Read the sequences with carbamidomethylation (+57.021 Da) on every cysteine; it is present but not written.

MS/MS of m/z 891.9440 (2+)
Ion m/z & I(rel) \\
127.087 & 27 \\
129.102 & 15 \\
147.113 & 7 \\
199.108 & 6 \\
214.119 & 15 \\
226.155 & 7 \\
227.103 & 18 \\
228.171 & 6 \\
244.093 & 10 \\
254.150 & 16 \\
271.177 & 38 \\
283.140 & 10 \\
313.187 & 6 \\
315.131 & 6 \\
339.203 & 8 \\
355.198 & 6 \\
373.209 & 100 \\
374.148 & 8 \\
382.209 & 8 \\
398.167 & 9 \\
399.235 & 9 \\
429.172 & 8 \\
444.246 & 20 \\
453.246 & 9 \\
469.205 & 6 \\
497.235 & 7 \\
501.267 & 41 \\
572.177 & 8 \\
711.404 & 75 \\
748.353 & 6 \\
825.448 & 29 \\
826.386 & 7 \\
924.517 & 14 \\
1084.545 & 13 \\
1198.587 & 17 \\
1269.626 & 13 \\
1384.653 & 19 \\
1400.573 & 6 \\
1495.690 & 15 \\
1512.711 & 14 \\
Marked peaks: y3 at 373.209, y7 at 711.404, y5 at 501.267, b2 at 271.177, y8 at 825.448, y4 at 444.246, y13 at 1384.653, int(PE) at 227.103, y11 at 1198.587, b2-17 at 254.150, int(VN) at 214.119, y1-18 at 129.102, y14-17 at 1495.690, y9 at 924.517, y14 at 1512.711, y12 at 1269.626, y10 at 1084.545, int(QD) at 244.093, b3 at 399.235, b3-17 at 382.209, int(QDAN) at 429.172, int(PLGA) at 339.203, int(NCV) at 374.148, y1 at 147.113, b4-17 at 497.235, y3-18 at 355.198, int(QDA) at 315.131, y14-17^2 at 748.353, int(PE-28) at 199.108
Likeliest peptide: [+43.0058]-VKQDANCVNPLGAPEK
Match probability: 98%
Elemental formula: C74H123N23O26S
Calculated monoisotopic mass: 1781.8730 Da
Precursor mass error: +0.2 ppm
Intensity explained: 85%
Species: Homo sapiens
Precursor neutral mass: 1781.873 Da

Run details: The origin of the sample is Homo sapiens. Sample conditions: clinical group: histologically normal; time: adult; material: CD4+ T cells; extract: basic reversed-phase peptide fractionation; method: basic reversed-phase fractionation, LTQ Orbitrap Elite; fraction: 17. Proteins were proteolysed with trypsin. The spectra were recorded with HCD fragmentation.